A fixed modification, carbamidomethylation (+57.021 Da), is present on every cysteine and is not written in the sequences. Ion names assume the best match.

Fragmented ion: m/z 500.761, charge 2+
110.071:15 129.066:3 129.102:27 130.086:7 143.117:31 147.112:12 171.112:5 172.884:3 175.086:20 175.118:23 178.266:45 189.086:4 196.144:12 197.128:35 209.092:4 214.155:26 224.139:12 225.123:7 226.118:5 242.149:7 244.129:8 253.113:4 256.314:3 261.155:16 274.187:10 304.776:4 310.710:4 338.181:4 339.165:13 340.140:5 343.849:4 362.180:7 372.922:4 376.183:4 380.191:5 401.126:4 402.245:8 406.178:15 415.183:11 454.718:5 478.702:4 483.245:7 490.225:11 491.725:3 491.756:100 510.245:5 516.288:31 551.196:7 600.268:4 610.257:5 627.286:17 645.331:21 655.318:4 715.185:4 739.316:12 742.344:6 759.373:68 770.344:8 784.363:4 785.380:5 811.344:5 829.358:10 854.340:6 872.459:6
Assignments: 175.118 = y_1, 214.155 = a_2, 224.139 = b_2-H2O, 225.123 = b_2-NH3, 242.149 = b_2, 274.187 = y_2, 338.181 = b_3-H2O, 339.165 = b_3-NH3, 380.191 = y_6^2, 402.245 = y_3, 491.756 = parent-H2O^2, 516.288 = y_4, 645.331 = y_5, 742.344 = y_6-NH3, 759.373 = y_6, 872.459 = y_7
Match: QLNENQVR (confidence 0.99)
Modifications: none | Formula: C40H69N15O15 | Share of listed intensity explained: 44% | Backbone bonds with an ion: 7 of 7 | From protein: Serine/threonine-protein phosphatase (PPP2CB, A0A096N3J6) | Protein positions: 22-29 | Measured neutral mass: 999.507 Da

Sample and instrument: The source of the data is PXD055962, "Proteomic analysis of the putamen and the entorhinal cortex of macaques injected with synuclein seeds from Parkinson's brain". Putamen and entorhinal cortex patches lysed in RIPA; 5 µg protein short SDS-PAGE, in-gel trypsin digestion, peptide extraction; label-free LC-MS/MS on Orbitrap Fusion Lumos. Sample conditions: organism: Papio (baboon). Enzymatic digestion was performed using trypsin. Mass spectrometer Orbitrap Fusion Lumos, fragmentation HCD.